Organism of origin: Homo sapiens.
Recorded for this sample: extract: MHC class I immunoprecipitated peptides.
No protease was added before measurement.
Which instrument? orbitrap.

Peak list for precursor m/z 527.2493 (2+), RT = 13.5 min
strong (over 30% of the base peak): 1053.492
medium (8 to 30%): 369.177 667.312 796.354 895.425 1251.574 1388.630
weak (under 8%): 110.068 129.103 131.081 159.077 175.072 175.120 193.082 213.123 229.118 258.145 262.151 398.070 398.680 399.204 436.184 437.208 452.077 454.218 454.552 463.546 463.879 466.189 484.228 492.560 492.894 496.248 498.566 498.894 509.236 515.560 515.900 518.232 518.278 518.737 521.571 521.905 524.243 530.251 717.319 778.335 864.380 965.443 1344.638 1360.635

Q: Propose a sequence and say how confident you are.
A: SAVEHMHSR 99%

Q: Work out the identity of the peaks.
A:
175.120  y1
262.151  y2
530.251  y4
667.312  y5
796.354  y6
398.680  y6^2
895.425  y7
159.077  b2
258.145  b3
524.243  b5
778.335  y6-H2O
369.177  b4-H2O
131.081  a2
518.737  p-NH3^2
1053.492  p

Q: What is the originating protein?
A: Serine/threonine-protein kinase Nek6 (NEK6, Q9HC98), residues 158 to 166.